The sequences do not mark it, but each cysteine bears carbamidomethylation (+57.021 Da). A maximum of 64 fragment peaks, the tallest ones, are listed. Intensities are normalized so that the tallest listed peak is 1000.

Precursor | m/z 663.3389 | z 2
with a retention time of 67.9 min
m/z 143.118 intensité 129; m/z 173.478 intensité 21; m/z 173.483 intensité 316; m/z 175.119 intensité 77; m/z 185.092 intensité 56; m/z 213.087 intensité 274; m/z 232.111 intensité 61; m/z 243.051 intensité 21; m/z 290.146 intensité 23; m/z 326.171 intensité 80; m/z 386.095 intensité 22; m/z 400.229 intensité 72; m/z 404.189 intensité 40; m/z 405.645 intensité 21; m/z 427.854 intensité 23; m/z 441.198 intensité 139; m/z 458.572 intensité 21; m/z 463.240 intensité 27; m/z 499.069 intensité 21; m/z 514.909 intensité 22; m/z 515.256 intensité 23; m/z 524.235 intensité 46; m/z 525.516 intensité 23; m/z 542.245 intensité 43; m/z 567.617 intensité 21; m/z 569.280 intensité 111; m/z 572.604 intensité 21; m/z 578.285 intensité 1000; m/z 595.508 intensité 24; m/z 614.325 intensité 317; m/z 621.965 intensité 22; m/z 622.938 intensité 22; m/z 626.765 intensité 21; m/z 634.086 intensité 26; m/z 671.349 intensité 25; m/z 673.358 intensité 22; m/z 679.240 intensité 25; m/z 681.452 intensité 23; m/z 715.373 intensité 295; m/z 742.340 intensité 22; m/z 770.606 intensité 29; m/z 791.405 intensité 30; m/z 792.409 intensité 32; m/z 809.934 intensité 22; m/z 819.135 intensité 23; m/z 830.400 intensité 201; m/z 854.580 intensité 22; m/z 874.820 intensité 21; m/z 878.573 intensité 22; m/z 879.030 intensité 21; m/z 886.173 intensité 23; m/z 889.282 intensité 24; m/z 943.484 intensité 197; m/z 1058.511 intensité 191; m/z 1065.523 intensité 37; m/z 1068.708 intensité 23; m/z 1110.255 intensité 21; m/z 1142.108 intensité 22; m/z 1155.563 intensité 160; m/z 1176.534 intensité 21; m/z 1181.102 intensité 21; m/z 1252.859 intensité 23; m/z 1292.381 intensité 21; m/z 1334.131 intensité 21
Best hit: AVPDLDTPINDR [99%]
PTMs: none
Formula: C56H92N16O21
Calculated mass: 1324.6623 Da
Share of listed intensity explained: 70%
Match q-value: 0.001
Protein: Phosphoribosylaminoimidazole-succinocarboxamide synthase, chloroplastic (CHLRE_03g202113v5, A8JBQ5)
Taxon: Chlamydomonas reinhardtii
Neutral mass: 1324.663 Da
Fragment matches:
- 175.119: y1
- 290.146: y2
- 404.189: y3
- 614.325: y5
- 715.373: y6
- 830.400: y7
- 943.484: y8
- 1058.511: y9
- 1155.563: y10
- 578.285: y10^2+
- 463.240: y8-H2O^2+
- 569.280: y10-H2O^2+
- 143.118: a2
- 185.092: int PD-CO
- 213.087: int PD
- 326.171: int PDL
- 441.198: int PDLD
- 542.245: int PDLDT

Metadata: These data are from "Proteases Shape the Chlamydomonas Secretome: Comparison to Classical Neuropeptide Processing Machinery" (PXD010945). The sample was obtained from Chlamydomonas reinhardtii. Enzymatic digestion was performed using trypsin. Fragmentation: HCD; instrument: Orbitrap Fusion.